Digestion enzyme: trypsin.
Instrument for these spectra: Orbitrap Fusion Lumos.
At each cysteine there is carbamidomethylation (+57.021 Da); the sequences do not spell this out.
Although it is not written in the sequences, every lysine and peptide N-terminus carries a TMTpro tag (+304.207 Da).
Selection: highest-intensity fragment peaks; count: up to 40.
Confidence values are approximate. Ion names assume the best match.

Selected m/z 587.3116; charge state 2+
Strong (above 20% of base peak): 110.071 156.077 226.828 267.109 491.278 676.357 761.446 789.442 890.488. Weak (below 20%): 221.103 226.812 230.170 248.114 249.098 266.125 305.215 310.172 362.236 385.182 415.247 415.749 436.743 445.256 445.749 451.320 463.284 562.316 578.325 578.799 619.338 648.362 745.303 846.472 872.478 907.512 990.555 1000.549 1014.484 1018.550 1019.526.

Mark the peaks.
y1 156.077, y3 385.182, b1 362.236, b2 491.278, b3 562.316, b4 619.338, b5 676.357, b6 789.442, b7 890.488, b8 1018.550, y2-H2O 266.125, y2-NH3 267.109, b7-H2O 872.478, a2 463.284, a5 648.362, a6 761.446, a8 990.555, p-NH3 2+ 578.799, imm H 110.071, tag ion 305.215

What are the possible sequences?
GEAGGITQH (very strong, 99%)

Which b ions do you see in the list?
b1, b2, b3, b4, b5, b6, b7 and b8.

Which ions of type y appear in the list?
y1 and y3.

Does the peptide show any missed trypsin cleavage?
There are none.

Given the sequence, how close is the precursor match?
m/z (calc) = 587.3128; error = -2.0 ppm.